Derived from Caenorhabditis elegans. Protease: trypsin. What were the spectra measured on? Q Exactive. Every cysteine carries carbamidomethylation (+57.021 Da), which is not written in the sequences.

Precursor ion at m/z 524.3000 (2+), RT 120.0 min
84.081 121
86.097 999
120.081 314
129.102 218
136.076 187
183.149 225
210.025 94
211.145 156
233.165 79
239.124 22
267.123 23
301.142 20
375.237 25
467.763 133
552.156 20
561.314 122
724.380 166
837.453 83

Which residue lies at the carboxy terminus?
Arginine, symbol R.

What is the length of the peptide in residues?
The peptide is 8 residues long.

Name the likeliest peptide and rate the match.
* LPLYWSLR (99%)

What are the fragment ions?
86.097	immonium L/I
136.076	immonium Y
183.149	a2
211.145	b2
375.237	y3
467.763	y7²⁺
561.314	y4
724.380	y5

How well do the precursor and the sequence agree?
The calculated m/z is 524.3029, so the error is -5.6 ppm.

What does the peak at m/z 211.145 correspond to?
m/z 211.145 is due to b2, that is, the first 2 residues (LP), charge 1+.

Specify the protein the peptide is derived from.
EGF-like domain-containing protein (kola-2, Q21850), residues 1592 to 1599.

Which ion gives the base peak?
You are looking at immonium L/I at m/z 86.097, which corresponds to the immonium ion of leucine or isoleucine.